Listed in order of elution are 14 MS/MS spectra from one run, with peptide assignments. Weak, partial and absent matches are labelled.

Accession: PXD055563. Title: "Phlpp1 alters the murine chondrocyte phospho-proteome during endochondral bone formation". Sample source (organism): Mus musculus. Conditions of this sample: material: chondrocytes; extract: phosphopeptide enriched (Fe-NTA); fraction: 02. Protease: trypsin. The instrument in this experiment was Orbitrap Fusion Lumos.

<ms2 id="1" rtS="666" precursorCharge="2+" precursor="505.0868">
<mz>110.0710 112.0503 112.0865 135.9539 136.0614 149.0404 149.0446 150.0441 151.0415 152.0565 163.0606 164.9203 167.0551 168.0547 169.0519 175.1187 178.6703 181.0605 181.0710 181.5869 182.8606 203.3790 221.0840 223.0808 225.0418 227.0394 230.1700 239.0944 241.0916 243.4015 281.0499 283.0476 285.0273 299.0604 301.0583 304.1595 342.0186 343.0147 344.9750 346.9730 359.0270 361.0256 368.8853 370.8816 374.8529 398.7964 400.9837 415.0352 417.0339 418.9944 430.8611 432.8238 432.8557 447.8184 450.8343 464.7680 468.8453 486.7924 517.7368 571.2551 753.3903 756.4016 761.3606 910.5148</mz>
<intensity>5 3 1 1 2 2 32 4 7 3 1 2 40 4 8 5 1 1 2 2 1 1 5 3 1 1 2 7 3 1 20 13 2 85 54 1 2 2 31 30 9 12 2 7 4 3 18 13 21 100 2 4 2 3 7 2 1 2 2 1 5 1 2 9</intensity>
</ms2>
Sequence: unknown
Precursor neutral mass: 1008.159 Da

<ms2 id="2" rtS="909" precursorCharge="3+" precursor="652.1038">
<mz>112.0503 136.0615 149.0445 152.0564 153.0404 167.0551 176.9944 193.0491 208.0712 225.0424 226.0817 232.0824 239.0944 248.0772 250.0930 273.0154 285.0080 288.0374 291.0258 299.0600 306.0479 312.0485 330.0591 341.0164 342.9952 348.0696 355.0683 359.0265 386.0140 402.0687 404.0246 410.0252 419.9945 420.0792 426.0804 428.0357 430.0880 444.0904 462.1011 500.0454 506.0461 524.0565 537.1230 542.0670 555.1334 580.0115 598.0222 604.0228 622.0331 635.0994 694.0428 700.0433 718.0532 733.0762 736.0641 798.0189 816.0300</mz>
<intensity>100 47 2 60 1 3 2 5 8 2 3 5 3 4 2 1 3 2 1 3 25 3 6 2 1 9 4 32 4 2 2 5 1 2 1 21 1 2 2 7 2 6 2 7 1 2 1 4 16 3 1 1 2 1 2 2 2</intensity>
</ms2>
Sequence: no confident match
Precursor neutral mass: 1953.290 Da

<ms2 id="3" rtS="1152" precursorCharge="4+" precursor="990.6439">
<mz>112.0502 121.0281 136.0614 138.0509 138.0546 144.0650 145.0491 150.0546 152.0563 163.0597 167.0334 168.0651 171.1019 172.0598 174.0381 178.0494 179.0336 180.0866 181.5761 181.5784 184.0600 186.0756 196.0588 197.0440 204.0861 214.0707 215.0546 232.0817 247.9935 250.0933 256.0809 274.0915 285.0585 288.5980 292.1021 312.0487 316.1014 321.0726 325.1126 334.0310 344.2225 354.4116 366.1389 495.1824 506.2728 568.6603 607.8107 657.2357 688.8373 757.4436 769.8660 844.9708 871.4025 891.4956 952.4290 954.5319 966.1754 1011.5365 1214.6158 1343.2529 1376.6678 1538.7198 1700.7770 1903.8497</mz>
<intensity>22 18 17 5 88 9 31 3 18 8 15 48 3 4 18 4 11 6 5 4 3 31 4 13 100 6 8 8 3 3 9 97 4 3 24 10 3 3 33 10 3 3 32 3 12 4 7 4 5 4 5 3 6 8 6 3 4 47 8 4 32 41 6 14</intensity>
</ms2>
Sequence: (ac)-MTC(cam)GS(ph)YC(cam)GGRAFSC(cam)ISAC(cam)GPRPGRC(cam)C(cam)IT(ph)AAPYR
Match confidence: unlikely, 15%
Runners-up: (ac)-MT(ph)C(cam)GSYC(cam)GGRAFSC(cam)ISAC(cam)GPRPGRC(cam)C(cam)IT(ph)AAPYR, unlikely, 15%; (ac)-MTC(cam)GSYC(cam)GGRAFS(ph)C(cam)ISAC(cam)GPRPGRC(cam)C(cam)IT(ph)AAPYR, unlikely, 10%; (ac)-MTC(cam)GSYC(cam)GGRAFSC(cam)IS(ph)AC(cam)GPRPGRC(cam)C(cam)IT(ph)AAPYR, unlikely, 5%; none of these, possible, 55%
Precursor neutral mass: 3958.546 Da
Fragment assignments under the best match: y4 (506.2728); y7 (871.4025)

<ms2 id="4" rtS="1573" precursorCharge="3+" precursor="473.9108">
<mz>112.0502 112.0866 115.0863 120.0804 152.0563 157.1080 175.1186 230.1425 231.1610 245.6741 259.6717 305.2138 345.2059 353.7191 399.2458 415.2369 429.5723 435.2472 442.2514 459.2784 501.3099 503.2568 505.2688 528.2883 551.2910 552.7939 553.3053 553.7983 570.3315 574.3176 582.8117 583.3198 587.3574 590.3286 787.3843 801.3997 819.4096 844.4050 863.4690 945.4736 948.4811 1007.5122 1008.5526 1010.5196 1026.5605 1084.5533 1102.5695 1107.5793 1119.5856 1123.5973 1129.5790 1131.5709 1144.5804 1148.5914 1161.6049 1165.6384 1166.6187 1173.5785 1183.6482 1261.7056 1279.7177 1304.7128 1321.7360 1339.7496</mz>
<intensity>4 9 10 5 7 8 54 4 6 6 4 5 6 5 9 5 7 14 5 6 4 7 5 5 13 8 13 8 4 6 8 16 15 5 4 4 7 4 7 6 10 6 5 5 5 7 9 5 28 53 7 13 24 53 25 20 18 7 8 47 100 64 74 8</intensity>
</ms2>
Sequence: (tmtpro)-RGS(ph)FEAGRR
Match confidence: likely, 80%
Runners-up: none of these, unlikely, 20%
Precursor neutral mass: 1418.711 Da
Fragment assignments: y1 (175.1186); b3-H3PO4 (587.3574); immonium R-NH3 (112.0866); y1-H2O (157.1080); b5-H3PO4 (863.4690); b8-H3PO4++ (574.3176); y4 (459.2784); b1++ (231.1610); immonium F (120.0804); y4-NH3 (442.2514); cleaved tag (305.2138); y4++ (230.1425); b2-NH3 (501.3099); b2++ (259.6717)

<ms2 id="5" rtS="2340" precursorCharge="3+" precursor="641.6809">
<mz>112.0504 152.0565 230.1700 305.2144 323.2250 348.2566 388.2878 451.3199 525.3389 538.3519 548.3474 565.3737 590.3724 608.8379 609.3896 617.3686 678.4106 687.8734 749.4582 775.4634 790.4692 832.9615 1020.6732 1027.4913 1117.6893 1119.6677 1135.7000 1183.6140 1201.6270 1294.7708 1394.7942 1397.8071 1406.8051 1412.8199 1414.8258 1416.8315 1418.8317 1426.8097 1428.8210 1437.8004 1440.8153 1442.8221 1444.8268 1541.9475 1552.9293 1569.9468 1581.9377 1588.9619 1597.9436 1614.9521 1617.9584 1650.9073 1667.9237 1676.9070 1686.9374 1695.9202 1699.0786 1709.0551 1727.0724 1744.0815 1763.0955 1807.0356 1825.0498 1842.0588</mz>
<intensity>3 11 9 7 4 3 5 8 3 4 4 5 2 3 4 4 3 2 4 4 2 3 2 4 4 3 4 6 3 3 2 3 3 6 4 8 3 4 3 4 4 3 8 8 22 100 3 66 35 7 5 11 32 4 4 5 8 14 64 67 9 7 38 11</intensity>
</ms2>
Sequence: (tmtpro)-SRS(ph)K(tmtpro)S(ph)ASK(tmtpro)
Match confidence: likely, 80%
Runners-up: (tmtpro)-S(ph)RSK(tmtpro)S(ph)ASK(tmtpro), unlikely, 5%
Precursor neutral mass: 1922.021 Da
Fragment assignments under the best match: y1 (451.3199); cleaved tag (305.2144); y3 (609.3896); b2 (548.3474); b3-H3PO4 (617.3686); y2 (538.3519); b4-H3PO4++ (525.3389); b5-H3PO4++ (608.8379); y4-H3PO4 (678.4106); b7-H3PO4++ (687.8734)

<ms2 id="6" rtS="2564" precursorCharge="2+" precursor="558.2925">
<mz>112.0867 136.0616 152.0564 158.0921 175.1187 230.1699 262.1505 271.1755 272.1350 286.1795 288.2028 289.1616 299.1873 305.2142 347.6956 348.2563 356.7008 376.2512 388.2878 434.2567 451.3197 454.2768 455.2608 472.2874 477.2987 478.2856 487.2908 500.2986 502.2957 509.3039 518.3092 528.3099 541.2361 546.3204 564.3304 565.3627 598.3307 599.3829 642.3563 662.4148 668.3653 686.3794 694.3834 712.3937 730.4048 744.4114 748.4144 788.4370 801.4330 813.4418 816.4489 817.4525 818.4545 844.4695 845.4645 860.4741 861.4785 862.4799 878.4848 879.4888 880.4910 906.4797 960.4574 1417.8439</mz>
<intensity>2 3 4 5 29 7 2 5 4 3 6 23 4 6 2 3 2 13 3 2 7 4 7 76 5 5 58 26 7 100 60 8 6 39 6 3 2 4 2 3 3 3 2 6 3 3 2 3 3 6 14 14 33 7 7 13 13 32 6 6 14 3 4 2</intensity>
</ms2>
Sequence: (tmtpro)-ATS(ph)PSLR
Match confidence: probable, 85%
Runners-up: none of these, unlikely, 15%
Elemental formula: C38[13C]7H80N11[15N]2O17P; Mass error: -0.3 ppm; Precursor neutral mass: 1114.570 Da; Residues whose order the peaks leave open: P4-S5
Fragment assignments: p-H3PO4++ (509.3039); y4 (472.2874); b3-H3PO4 (546.3204); y1 (175.1187); b1 (376.2512); y4-NH3 (455.2608); cleaved tag (305.2142); y2 (288.2028); y1-NH3 (158.0921); y2-NH3 (271.1755); b2 (477.2987); y4-H2O (454.2768); a1 (348.2563); b5-H3PO4 (730.4048); immonium R-NH3 (112.0867); y6-H3PO4 (642.3563)

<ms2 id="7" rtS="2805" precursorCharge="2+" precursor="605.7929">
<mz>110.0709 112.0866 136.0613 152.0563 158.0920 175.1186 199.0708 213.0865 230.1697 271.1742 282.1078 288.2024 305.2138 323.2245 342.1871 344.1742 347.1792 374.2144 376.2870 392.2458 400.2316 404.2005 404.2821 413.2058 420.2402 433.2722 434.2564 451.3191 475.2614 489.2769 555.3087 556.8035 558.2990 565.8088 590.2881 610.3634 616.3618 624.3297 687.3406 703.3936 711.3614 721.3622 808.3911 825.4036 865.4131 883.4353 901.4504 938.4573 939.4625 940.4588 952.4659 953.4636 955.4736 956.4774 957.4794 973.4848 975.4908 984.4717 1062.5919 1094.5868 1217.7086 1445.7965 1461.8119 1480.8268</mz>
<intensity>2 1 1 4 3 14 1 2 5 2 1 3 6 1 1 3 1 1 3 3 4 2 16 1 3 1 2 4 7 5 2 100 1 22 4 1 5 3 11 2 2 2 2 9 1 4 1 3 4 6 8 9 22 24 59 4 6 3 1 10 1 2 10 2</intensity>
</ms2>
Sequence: (tmtpro)-SYS(ph)SNLR
Match confidence: probable, 90%
Elemental formula: C42[13C]7H81N12[15N]2O19P; Mass error: -0.3 ppm; Precursor neutral mass: 1209.571 Da; Residues whose order the peaks leave open: S4-N5
Fragment assignments: p-H3PO4++ (556.8035); y1 (175.1186); b5-H3PO4 (825.4036); cleaved tag (305.2138); y4 (489.2769); b3-H3PO4 (624.3297); y1-NH3 (158.0920); b1 (392.2458); y2 (288.2024); b4-H3PO4 (711.3614); y6-H3PO4 (721.3622); y2-NH3 (271.1742); b2 (555.3087); y5-H3PO4 (558.2990); immonium R-NH3 (112.0866)

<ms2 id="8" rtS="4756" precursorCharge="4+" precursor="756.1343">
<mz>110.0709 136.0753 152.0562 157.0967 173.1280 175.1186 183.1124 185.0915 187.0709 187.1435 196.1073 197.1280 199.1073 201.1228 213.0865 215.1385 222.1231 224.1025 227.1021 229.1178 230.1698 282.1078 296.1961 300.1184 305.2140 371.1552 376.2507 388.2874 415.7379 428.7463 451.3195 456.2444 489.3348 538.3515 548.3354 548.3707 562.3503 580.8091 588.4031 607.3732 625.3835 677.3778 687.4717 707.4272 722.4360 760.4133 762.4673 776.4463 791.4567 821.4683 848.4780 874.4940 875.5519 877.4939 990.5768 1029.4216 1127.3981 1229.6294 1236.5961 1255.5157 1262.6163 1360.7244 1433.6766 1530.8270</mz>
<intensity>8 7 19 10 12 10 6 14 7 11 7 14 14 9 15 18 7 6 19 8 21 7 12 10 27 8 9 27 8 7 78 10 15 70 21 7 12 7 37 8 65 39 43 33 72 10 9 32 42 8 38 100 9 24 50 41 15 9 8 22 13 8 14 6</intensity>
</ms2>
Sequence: no confident match
Precursor neutral mass: 3020.508 Da

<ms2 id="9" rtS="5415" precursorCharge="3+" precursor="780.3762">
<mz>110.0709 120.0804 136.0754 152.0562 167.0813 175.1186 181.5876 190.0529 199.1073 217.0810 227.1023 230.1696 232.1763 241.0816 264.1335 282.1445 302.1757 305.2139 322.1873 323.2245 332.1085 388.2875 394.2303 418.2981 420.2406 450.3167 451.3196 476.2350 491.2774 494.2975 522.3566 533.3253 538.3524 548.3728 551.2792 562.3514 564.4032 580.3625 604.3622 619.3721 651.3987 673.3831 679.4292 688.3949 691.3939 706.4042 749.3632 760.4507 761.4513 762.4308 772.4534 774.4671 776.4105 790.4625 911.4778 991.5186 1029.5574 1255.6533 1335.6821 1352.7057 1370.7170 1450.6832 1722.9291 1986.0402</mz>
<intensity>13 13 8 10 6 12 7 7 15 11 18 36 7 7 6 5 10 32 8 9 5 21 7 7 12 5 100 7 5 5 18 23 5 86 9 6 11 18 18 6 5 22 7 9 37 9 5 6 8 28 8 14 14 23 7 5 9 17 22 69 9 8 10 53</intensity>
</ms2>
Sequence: no peptide assigned
Precursor neutral mass: 2338.107 Da

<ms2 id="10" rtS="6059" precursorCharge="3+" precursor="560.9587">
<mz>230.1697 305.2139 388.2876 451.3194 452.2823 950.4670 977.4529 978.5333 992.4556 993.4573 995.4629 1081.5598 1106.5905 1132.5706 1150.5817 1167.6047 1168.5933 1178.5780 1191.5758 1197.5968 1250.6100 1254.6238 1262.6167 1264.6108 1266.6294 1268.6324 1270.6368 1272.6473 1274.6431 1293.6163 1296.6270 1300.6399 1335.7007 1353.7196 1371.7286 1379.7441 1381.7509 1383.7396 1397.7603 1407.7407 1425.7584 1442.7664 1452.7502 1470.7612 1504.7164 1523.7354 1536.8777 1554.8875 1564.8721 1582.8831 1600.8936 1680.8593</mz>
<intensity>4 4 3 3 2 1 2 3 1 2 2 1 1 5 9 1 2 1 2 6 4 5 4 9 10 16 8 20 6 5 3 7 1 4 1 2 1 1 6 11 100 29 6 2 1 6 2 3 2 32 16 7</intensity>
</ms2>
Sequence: unidentified
Precursor neutral mass: 1679.854 Da

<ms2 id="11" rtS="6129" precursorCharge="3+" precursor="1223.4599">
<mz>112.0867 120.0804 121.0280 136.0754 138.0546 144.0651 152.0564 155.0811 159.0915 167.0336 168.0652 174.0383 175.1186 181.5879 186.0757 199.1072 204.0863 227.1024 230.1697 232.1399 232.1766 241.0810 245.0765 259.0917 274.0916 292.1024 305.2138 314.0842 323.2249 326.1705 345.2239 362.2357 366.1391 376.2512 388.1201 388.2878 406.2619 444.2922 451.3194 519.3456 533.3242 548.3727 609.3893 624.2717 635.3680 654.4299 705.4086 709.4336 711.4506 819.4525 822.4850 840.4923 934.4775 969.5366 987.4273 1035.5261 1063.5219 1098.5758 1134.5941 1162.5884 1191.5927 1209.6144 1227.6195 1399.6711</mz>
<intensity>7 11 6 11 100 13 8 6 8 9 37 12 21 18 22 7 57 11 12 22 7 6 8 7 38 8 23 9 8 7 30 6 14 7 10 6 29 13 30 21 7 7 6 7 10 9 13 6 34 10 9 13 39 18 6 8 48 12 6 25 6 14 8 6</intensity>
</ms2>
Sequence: unknown
Precursor neutral mass: 3667.358 Da

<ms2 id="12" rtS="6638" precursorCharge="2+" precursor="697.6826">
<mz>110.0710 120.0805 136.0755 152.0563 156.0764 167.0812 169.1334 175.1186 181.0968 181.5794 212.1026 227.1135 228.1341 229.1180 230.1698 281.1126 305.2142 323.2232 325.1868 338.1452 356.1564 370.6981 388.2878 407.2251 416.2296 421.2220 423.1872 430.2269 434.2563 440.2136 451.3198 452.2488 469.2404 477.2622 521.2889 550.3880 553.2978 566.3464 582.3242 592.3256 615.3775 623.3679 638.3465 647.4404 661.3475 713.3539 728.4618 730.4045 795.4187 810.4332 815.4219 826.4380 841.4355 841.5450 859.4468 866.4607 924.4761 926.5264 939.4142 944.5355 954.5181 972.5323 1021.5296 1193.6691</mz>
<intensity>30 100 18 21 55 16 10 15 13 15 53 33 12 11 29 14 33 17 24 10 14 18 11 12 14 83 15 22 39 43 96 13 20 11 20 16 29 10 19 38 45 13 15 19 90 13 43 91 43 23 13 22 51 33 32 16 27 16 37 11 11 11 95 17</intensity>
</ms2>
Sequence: not identified
Precursor neutral mass: 1393.351 Da

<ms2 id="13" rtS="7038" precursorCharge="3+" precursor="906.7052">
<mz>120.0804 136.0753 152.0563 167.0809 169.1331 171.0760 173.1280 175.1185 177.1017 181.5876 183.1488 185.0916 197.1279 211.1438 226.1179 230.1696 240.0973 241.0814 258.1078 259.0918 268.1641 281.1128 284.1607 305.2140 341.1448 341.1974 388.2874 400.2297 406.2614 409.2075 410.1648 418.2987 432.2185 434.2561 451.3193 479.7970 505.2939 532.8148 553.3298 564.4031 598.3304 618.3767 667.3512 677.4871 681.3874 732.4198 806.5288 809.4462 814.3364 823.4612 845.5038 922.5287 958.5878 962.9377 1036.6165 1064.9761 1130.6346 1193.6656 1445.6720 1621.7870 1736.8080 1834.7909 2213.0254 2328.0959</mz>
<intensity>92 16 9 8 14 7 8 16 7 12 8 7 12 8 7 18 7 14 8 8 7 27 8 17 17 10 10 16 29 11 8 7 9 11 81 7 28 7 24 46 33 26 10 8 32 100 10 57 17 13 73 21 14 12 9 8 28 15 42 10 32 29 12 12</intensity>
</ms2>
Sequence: unidentified
Precursor neutral mass: 2717.094 Da

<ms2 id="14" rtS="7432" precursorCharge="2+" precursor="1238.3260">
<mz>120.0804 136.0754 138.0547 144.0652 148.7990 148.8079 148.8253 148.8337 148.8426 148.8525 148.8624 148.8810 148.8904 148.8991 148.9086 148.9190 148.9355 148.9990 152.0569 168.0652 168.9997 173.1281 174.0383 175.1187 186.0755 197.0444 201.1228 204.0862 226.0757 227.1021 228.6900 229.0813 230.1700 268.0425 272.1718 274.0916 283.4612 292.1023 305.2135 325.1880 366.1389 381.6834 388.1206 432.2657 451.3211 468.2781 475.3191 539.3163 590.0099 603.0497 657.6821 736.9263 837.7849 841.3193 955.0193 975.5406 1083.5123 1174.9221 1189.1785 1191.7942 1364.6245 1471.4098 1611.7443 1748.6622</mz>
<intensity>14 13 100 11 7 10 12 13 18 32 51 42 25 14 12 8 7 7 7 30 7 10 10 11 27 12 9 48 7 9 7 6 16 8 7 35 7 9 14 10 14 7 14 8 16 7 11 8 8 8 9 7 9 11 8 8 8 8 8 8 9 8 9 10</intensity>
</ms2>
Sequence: no reliable match
Precursor neutral mass: 2474.637 Da